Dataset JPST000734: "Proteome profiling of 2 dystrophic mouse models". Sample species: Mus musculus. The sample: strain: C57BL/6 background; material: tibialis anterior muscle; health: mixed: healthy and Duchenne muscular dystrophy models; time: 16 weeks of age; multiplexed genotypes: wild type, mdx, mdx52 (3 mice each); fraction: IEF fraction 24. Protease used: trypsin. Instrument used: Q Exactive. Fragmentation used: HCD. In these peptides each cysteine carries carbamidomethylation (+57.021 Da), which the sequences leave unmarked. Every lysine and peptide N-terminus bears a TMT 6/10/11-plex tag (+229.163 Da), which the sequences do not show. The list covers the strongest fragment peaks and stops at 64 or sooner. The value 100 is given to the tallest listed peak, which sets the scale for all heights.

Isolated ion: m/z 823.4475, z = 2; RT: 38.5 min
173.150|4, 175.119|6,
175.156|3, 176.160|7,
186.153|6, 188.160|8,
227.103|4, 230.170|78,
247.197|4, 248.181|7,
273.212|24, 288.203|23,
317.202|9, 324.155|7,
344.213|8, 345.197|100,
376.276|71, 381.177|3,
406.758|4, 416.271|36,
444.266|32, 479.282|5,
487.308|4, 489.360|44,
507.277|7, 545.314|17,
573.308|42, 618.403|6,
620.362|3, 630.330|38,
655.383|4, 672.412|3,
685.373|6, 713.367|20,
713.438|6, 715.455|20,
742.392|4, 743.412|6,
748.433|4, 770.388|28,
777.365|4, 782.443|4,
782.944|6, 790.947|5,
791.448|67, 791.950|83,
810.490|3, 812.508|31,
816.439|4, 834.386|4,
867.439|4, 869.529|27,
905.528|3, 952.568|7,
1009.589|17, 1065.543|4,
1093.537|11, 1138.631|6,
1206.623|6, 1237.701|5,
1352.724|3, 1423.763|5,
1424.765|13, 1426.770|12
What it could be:
1. DVEGM[Oxidation]GPPEIK (almost certain, 99%)
Mods: oxidation on M5 | Elemental formula: C66[13C]8H122N14[15N]2O23S | Calculated mass: 1644.8799 Da | Share of listed intensity explained: 79% | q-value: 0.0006 | From protein: Ryanodine receptor 1 (Ryr1, E9PZQ0) | Position in protein: 331-341 | Observed mass: 1644.880 Da | Stretches of unproven order: none
Fragment ions:
internal PE: 227.103
tag ion: 230.170
a1: 317.202
internal PPE: 324.155
b1: 345.197
y1: 376.276
internal GPPE: 381.177
y5++: 406.758
a2: 416.271
b2: 444.266
y2: 489.360
a3: 545.314
b3: 573.308
y3: 618.403
b4: 630.330
b5-CH4SO: 713.367
y4: 715.455
b6-CH4SO: 770.388
b5: 777.365
prec-CH4SO++: 791.448
prec-CH4SO++ iso1: 791.950
y5: 812.508
b6: 834.386
b7-CH4SO: 867.439
y6: 869.529
y7-CH4SO: 952.568
y8-CH4SO: 1009.589
b9-CH4SO: 1093.537
y9-CH4SO: 1138.631
b10-CH4SO: 1206.623
y10-CH4SO: 1237.701